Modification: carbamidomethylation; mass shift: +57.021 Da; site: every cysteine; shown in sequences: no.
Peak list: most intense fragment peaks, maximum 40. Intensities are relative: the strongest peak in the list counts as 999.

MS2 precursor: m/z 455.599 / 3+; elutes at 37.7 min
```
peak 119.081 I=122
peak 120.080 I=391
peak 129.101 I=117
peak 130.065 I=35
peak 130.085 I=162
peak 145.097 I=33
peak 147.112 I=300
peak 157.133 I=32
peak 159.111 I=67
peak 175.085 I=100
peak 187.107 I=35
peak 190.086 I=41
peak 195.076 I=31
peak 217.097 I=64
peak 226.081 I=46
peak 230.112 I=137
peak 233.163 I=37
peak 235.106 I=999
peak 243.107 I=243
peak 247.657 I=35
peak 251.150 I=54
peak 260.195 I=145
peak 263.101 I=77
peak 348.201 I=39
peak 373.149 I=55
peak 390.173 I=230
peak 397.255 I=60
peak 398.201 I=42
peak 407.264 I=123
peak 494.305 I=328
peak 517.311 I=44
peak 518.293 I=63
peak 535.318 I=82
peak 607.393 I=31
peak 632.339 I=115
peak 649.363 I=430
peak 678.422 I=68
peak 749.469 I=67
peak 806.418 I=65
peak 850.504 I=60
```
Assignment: TQVSVTAAIPHLK - very high
Modifications: none
Formula: C61H105N17O18
Calculated mass: 1363.7823 Da
Matched intensity: 31%
Bonds covered: 9 of 12
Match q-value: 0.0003
From protein: Cyclin-dependent kinase 12 (CDK12, Q9NYV4)
Residues: 611-623
Residues the ladder does not order: T1-Q2, V3-V5
Peaks accounted for: 494.31 = y4, 147.11 = y1, 130.09 = y1-NH3, 260.20 = y2, 230.11 = b2, 129.10 = y1-H2O, 678.42 = y6, 749.47 = y7, 850.50 = y8, 397.26 = y3, 398.20 = b4-H2O, 348.20 = internal IPH, 247.66 = y4²⁺, 607.39 = y5

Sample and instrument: Origin (species): Homo sapiens. Sample details: strain: A549; material: cell lysate immunoprecipitate; genotype: FGFR3 overexpression; extract: anti-FLAG immunoprecipitation. For digestion, trypsin was used. Tandem mass spectra were obtained on Orbitrap Exploris 480 by means of HCD fragmentation.